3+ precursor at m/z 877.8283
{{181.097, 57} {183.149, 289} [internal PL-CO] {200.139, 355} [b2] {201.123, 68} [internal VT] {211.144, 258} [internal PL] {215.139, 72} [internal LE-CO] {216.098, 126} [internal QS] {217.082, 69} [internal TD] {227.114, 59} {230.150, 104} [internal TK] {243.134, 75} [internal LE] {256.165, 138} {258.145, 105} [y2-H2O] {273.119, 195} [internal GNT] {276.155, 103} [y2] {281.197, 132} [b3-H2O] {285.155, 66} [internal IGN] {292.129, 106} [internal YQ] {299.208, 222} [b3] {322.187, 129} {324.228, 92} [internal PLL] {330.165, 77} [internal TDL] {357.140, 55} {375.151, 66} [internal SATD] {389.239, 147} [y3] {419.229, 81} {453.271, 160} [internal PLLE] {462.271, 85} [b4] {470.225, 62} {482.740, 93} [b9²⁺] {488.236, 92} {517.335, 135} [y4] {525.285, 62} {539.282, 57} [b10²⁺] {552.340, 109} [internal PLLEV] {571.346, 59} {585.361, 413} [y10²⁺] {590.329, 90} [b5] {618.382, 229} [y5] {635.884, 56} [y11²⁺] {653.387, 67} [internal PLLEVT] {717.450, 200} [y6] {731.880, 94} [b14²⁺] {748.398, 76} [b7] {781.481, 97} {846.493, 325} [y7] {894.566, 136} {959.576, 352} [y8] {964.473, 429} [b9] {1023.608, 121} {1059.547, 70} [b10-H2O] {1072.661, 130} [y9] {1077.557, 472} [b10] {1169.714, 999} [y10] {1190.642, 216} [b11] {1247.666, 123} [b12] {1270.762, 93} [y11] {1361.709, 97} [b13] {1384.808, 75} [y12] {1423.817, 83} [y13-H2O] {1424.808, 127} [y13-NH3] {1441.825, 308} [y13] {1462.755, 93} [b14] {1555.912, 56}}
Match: AKVYQSATDLIGNTPLLEVTKLEK
ID confidence: 99%
Competing matches: n/a
Modified residues: none | Elemental formula: C118H199N29O38 | Mass error: +3.8 ppm | Matched intensity: 88% | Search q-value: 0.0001 | From protein: cysteine synthase (cysK, C7GAZ8) | Observed mass: 2630.463 Da | Residues the ladder does not order: A1-K2, S6-A7, T8-D9, E23-K24

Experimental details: The sample was sourced from Roseburia intestinalis L1-82. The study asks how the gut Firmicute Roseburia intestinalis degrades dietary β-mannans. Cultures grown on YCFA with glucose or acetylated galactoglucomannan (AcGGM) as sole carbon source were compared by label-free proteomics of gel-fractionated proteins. Conditions of this sample: strain: L1-82; genome: PRJNA30005; medium: YCFA with 0.5% glucose; time: mid-exponential phase. Cleavage enzyme: trypsin. MS instrument: Q Exactive | fragmentation: HCD.